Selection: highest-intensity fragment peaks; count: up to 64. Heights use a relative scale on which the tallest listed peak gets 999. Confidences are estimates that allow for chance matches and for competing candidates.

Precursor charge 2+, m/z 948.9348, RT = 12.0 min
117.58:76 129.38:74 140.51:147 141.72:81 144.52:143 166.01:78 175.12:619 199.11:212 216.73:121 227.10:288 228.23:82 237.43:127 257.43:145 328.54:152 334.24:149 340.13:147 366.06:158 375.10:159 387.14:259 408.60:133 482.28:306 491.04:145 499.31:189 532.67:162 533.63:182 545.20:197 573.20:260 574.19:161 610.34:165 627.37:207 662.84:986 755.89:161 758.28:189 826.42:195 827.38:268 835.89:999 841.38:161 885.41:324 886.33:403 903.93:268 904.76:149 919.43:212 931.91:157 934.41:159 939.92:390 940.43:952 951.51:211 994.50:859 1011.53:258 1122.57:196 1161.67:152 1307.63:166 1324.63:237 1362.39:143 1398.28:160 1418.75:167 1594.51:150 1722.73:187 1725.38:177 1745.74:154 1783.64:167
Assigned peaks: 175.12 y1; 499.31 y4; 627.37 y5; 1011.53 y9; 662.84 y12^2; 755.89 y14^2; 835.89 y15^2; 227.10 b2; 387.14 b3; 573.20 b5; 758.28 b7; 886.33 b8; 1722.73 b16; 482.28 y4-NH3; 610.34 y5-NH3; 826.42 y7-NH3; 994.50 y9-NH3; 1122.57 y10-NH3; 1307.63 y12-NH3; 827.38 y15-NH3^2; 199.11 a2; 545.20 a5; 939.92 parent-H2O^2; 940.43 parent-NH3^2
Hits:
- PEC[Carbamidomethyl]GEGQQPASEQPARR (high, 99%)
Precursor mass error: +0.3 ppm
Matched intensity: 61%
Cleavages seen: 8 of 16
Observed mass: 1895.855 Da
Stretches of unproven order: P1-E2, G4-E5, G6-Q7, P9-E12, P14-R16

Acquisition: Recorded for this sample: run type: standard. How were the ions fragmented? By HCD. The sample consists of synthetic peptides.